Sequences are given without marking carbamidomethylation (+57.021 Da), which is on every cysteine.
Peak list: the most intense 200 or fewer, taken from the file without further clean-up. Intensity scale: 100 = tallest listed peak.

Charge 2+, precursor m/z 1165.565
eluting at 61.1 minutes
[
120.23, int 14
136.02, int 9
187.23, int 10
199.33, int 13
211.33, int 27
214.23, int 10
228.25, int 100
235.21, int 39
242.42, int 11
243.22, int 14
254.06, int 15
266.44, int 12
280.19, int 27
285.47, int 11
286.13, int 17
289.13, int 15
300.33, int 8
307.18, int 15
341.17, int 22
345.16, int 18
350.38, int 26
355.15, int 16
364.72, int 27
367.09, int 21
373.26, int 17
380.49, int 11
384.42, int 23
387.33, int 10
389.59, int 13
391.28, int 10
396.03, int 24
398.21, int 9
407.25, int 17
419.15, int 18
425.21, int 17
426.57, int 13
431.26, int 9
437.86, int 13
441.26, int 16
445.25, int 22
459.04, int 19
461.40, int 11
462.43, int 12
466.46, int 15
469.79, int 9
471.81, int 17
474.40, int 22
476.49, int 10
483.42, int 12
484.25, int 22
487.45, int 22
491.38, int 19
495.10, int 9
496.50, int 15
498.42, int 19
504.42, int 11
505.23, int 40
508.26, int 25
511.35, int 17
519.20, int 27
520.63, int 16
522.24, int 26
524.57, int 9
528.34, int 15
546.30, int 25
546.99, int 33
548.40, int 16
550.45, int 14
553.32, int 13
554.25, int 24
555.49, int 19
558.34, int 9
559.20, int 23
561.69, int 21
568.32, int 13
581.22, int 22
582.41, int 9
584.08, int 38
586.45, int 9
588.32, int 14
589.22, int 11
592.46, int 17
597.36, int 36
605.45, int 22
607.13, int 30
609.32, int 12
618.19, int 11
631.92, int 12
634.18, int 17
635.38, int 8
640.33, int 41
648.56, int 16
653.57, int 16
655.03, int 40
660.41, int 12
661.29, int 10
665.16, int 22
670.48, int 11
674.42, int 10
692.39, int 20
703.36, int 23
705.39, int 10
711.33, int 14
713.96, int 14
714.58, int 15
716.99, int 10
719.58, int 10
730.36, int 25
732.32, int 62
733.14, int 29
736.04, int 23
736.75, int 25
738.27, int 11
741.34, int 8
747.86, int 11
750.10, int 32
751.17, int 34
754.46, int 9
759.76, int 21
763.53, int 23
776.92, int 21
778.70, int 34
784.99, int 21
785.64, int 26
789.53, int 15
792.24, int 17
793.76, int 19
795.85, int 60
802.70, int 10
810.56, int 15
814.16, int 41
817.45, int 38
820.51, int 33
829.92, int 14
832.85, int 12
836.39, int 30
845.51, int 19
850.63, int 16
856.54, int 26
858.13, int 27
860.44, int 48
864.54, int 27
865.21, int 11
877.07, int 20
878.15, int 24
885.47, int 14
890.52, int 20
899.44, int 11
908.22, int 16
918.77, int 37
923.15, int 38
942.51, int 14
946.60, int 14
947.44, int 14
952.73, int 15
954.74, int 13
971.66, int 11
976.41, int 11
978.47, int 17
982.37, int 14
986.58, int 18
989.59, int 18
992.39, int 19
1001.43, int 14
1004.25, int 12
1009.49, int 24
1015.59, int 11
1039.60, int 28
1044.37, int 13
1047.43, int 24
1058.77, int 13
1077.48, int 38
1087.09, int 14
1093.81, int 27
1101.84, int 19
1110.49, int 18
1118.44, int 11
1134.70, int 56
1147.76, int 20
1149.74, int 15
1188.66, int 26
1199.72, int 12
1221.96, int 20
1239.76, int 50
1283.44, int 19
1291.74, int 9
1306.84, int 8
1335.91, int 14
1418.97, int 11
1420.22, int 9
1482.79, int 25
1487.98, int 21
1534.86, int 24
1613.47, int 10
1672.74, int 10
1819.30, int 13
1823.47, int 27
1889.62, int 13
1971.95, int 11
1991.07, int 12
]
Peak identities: immonium F at 120.23, immonium Y at 136.02, b(2)-NH3 at 211.33, b(2) at 228.25, y(2) at 307.18, b(3) at 341.17, a(6) at 586.45, b(6)-NH3 at 597.36, y(5) at 648.56, a(8) at 820.51, y(8) at 1039.60, y(10) at 1239.76, b(13) at 1291.74, y(13) at 1482.79
Hits:
1) VQITGDYASGVTVEDFEIVCK	strong
Mods: only the fixed ones
Calculated mass: 2329.1148 Da
Share of listed intensity explained: 10%
Cleavages seen: 7 of 20
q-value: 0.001
Protein match: AMP deaminase 1 (AMPD1, P23109)
Location: 118-138
Species: Homo sapiens
Precursor neutral mass: 2329.115 Da
Order not fixed by the main ion series: V1-Q2, T4-A8, S9-V11, T12-V13, E14-F16, E17-V19, C20-K21

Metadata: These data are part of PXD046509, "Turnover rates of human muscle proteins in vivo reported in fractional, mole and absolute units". Material from Homo sapiens was analysed. The sample: material: vastus lateralis muscle; clinical group: healthy, physically active; treatment: daily deuterium oxide (D2O) intake; time: day 8 of D2O intake. Digestion was done with trypsin. Mass spectrometer: Q Exactive HF. Fragmentation method: HCD. The fragment scans are low resolution (about ±0.5 m/z).